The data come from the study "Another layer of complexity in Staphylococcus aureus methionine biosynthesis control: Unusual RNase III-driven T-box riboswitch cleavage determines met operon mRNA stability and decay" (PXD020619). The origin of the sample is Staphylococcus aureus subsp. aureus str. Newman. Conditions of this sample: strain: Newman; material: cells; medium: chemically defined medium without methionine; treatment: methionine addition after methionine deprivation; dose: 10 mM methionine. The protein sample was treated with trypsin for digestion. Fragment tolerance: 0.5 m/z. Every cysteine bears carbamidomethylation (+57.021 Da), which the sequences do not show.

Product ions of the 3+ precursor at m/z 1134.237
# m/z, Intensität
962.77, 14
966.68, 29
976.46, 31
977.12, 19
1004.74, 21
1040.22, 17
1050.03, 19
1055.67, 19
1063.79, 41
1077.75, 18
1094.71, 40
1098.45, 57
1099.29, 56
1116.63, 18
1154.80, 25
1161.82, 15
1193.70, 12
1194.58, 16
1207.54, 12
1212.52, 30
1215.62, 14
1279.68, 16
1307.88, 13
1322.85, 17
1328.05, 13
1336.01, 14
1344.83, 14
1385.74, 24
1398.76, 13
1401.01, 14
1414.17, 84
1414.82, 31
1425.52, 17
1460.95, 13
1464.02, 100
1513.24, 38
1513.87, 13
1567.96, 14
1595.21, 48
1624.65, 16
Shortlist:
1. NVYVVGDCADLPHAPSAQLAEVQGDQIADVLK(+8.01) (prob. 90%)
Molecular formula: C141[13C]6H234N38[15N]2O50S | Monoisotopic mass: 3399.6860 Da | Bond coverage: 11 of 31 | Protein match: Type II NADH:quinone oxidoreductase (NWMN_0809, A0A0H3K7R5) | Observed mass: 3399.689 Da
Assignments:
y9 966.68
b19^2 1004.74
b20^2 1040.22
y20^2 1050.03
y10-NH3 1077.75
y10 1094.71
y21^2 1098.45
y11 1193.70
y23^2 1212.52
y12 1322.85
y25^2 1328.05
y27^2 1414.17
y29^2 1513.24